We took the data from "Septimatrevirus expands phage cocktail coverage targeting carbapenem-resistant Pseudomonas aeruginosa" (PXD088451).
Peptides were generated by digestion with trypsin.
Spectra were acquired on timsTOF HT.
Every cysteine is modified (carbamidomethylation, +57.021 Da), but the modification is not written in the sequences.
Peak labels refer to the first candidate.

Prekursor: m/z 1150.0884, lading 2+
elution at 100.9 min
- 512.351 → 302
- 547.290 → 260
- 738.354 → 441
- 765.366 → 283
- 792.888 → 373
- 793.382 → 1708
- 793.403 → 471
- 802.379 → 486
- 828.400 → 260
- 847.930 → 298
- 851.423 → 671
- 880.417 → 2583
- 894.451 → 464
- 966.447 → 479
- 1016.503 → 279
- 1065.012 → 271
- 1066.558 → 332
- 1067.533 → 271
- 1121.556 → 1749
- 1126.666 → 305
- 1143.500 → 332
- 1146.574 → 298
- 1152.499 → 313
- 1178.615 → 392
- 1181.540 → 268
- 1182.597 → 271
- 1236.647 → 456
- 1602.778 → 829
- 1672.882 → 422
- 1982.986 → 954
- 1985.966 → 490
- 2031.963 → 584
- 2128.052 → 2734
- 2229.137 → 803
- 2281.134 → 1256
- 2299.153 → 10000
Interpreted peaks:
  793.38 y7
  880.42 y8
  1121.56 y11
  1065.01 y19²⁺
  738.35 b6
  851.42 b7
  966.45 b8
  1178.62 b10
  1672.88 y16-NH3
  2299.15 precursor
Hits:
#1 LGFYEQIDVLGAISPFSDATR 90%
Error: +3.9 ppm
Cleavages seen: 7 of 20
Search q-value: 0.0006
Measured neutral mass: 2298.162 Da
Order not fixed by the main ion series: L1-G2, F3-Q6, V9-L10, G11-I13, P15-R21